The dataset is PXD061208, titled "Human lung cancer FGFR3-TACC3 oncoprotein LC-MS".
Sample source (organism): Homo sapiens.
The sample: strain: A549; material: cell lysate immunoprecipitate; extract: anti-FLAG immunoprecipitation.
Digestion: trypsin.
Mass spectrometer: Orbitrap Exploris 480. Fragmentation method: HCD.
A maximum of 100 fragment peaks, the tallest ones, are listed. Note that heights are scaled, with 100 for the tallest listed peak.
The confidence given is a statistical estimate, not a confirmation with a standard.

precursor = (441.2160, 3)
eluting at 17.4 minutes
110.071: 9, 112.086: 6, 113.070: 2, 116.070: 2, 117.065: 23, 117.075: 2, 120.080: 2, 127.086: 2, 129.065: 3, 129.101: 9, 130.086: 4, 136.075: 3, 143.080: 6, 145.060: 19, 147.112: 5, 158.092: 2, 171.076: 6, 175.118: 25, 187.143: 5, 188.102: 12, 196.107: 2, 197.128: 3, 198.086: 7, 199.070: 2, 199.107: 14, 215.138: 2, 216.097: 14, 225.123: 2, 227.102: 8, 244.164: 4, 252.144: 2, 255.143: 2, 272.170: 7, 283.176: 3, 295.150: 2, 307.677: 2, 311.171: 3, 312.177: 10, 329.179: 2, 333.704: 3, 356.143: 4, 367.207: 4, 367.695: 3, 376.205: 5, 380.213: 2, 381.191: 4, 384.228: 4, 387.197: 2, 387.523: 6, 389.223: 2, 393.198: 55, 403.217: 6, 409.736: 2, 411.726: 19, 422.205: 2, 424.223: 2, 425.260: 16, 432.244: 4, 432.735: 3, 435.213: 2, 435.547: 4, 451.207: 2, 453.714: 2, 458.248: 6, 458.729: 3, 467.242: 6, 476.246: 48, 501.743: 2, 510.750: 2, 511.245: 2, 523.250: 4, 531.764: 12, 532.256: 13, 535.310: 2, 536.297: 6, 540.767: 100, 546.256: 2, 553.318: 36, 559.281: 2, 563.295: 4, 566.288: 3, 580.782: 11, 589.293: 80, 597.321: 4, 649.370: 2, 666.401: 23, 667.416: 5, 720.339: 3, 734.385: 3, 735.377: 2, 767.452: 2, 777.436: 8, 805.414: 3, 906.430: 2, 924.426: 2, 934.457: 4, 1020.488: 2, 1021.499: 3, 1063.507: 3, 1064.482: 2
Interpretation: GSPEEAHRWPR
ID confidence: 99%
Mods: none; Formula: C57H84N20O17; Calculated mass: 1320.6323 Da; Precursor mass error: -4.7 ppm; Intensity explained: 62%; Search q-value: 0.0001; Taxon: Homo sapiens; Observed mass: 1320.626 Da
Fragment matches: 175.118 y1, 272.170 y2, 458.248 y3, 307.677 y4(2+), 376.205 y5(2+), 411.726 y6(2+), 476.246 y7(2+), 540.767 y8(2+), 589.293 y9(2+), 393.198 y9(3+), 145.060 b2, 158.092 y1-17, 255.143 y2-17, 597.321 y4-17, 734.385 y5-17, 367.695 y5-17(2+), 805.414 y6-17, 934.457 y7-17, 467.242 y7-18(2+), 1063.507 y8-17, 531.764 y8-18(2+), 532.256 y8-17(2+), 580.782 y9-17(2+), 117.065 a2, 435.213 precursor-18(3+), 199.107 internal-PE-28, 227.102 internal-PE, 356.143 internal-PEE, 720.339 internal-PEEAHR, 110.071 immonium H, 112.086 immonium R-17
Likely also present: NTLQLHR (2+), giving 216.097 b2, 312.177 y2, 329.179 b3, 425.260 y3, 553.318 y4, 666.401 y5, 767.452 y6